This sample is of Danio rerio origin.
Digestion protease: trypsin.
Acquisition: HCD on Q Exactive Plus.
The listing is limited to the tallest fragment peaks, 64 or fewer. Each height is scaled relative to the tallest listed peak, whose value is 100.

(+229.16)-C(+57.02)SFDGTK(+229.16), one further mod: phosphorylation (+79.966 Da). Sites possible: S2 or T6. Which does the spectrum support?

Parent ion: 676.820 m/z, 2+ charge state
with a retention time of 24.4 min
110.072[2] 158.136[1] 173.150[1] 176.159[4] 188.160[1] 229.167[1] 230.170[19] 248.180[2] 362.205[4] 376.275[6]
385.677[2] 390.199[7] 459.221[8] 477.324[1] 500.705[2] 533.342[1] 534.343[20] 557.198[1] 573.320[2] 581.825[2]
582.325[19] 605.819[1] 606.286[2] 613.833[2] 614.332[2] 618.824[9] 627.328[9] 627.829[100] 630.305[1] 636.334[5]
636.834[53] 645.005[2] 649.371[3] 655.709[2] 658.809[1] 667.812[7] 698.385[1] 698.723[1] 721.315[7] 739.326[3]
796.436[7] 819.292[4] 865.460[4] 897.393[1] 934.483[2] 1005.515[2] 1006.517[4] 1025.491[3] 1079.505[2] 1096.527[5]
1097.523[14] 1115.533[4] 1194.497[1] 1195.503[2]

Evidence: y3 at 534.343, y5 at 796.436 and b4 at 819.292. Fits S2. Does not fit T6. Answer: S2 ((+229.16)-C(+57.02)S(+79.97)FDGTK(+229.16)).

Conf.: high, 99%
Identified fragments:
230.170: cleaved tag
362.205: a1
376.275: y1
390.199: b1
459.221: b2-H3PO4
477.324: y2
534.343: y3
557.198: b2
606.286: b3-H3PO4
627.829: parent-H3PO4 2+
649.371: y4
667.812: parent-H2O 2+
721.315: b4-H3PO4
796.436: y5
819.292: b4
865.460: y6-H3PO4